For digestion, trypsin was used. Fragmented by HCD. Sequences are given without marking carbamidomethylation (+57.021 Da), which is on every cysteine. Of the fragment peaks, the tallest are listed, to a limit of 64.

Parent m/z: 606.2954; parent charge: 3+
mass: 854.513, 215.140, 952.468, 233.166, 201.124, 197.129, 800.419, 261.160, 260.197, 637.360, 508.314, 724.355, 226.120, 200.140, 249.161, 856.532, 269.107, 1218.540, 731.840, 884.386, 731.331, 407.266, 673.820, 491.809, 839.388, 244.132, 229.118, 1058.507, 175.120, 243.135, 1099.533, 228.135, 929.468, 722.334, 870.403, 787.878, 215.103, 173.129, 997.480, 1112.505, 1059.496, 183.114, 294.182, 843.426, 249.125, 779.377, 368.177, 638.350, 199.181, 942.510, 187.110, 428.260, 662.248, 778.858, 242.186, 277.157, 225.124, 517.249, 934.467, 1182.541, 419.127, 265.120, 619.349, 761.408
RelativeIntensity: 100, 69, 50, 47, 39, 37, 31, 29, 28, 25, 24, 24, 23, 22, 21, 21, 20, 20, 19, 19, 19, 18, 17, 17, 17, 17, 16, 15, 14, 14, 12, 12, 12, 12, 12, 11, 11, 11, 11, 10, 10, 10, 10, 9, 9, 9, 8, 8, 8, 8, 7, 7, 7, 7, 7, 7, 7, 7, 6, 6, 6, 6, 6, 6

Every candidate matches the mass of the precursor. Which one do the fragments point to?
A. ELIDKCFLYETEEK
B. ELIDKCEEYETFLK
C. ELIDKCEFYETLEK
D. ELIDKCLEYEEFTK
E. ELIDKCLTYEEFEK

(B)
Number of matched b and y ions: 6 for A, 12 for B, 7 for C, 6 for D and 6 for E.

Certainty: 99%
Peak labels:
215.140	a2
225.124	b2-H2O
242.186	y2-H2O
243.135	b2
260.197	y2
407.266	y3
419.127	int. CEE
508.314	y4
619.349	y5-H2O
637.360	y5
673.820	y10(2+)
722.334	y11-H2O(2+)
731.331	y11(2+)
787.878	y12(2+)
800.419	y6
870.403	b7-H2O
929.468	y7
1058.507	y8
1218.540	y9